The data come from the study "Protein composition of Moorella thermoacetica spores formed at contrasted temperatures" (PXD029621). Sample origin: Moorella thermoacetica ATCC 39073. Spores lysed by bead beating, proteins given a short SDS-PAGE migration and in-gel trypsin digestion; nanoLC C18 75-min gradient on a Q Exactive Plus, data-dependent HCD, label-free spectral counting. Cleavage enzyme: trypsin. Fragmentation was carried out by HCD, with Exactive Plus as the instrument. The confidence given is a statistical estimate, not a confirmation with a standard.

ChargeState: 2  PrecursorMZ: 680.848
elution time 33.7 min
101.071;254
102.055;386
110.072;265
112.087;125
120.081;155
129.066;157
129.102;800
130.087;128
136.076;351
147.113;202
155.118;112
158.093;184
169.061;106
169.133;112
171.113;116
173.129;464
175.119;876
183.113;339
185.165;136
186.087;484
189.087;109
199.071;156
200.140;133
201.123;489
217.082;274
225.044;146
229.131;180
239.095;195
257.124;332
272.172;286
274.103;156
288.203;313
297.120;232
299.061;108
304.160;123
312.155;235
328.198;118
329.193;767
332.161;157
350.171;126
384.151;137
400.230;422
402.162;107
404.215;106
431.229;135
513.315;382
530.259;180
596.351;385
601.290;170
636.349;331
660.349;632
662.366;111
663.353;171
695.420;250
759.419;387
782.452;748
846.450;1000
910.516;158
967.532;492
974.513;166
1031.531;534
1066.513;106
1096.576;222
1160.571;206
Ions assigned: 101.071 [immonium Q] | 102.055 [immonium E] | 112.087 [immonium R-NH3] | 129.066 [internal-AG] | 158.093 [y1-NH3] | 173.129 [a2] | 175.119 [y1] | 183.113 [b2-H2O] | 186.087 [internal-GQ] | 189.087 [internal-SE-CO] | 199.071 [internal-SE-H2O] | 201.123 [b2] | 217.082 [internal-SE] | 272.172 [y2] | 274.103 [internal-SEG] | 312.155 [b3-H2O] | 329.193 [y3] | 332.161 [internal-M(ox)LA] | 400.230 [y4] | 402.162 [internal-SEGQ] | 431.229 [internal-VM(ox)LA] | 513.315 [y5] | 596.351 [y6-CH4SO] | 660.349 [y6] | 695.420 [y7-CH4SO] | 759.419 [y7] | 782.452 [y8-CH4SO] | 846.450 [y8] | 910.516 [y9-CH4SO] | 967.532 [y10-CH4SO] | 974.513 [y9] | 1031.531 [y10] | 1096.576 [y11-CH4SO] | 1160.571 [y11]
Best candidate: LSEGQSVM(ox)LAGPR [almost certain, 99%]
Calculated monoisotopic mass: 1359.6816 Da; Explained intensity: 68%; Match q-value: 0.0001; From protein: Uncharacterized protein (Moth_1746, Q2RHP2); Protein's organism: Moorella thermoacetica; Neutral mass: 1359.681 Da; Stretches of unproven order: L1-S2